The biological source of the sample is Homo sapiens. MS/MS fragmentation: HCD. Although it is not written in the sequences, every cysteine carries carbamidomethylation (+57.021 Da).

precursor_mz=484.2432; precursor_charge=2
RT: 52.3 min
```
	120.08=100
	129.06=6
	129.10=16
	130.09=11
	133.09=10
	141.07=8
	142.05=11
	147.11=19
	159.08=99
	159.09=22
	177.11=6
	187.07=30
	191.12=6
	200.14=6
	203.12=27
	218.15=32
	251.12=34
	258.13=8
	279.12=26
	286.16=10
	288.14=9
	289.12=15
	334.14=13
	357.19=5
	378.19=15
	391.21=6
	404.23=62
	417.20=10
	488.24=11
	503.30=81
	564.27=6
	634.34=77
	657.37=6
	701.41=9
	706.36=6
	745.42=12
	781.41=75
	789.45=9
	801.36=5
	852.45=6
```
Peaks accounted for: 147.11: y1 +K | 218.15: y2 +A | 404.23: y3 +W | 503.30: y4 +V | 634.34: y5 +M | 781.41: y6 +F | 391.21: y6^2 | 852.45: y7 +A | 187.07: b2 +N[Deamidated]A | 334.14: b3 +F | 129.10: y1-H2O | 130.09: y1-NH3 | 200.14: y2-H2O | 159.08: a2 | 251.12: internal FM-CO | 258.13: internal WA | 279.12: internal FM | 286.16: internal VW | 357.19: internal VWA | 378.19: internal FMV | 417.20: internal MVW | 488.24: internal MVWA | 564.27: internal FMVW | 120.08: imm(F) | 159.09: imm(W)
ID: N[Deamidated]AFMVWAK [99%]
Mods: deamidation on N1
Calculated monoisotopic mass: 966.4633 Da
Precursor mass error: +8.8 ppm
Share of listed intensity explained: 84%
Neutral mass: 966.472 Da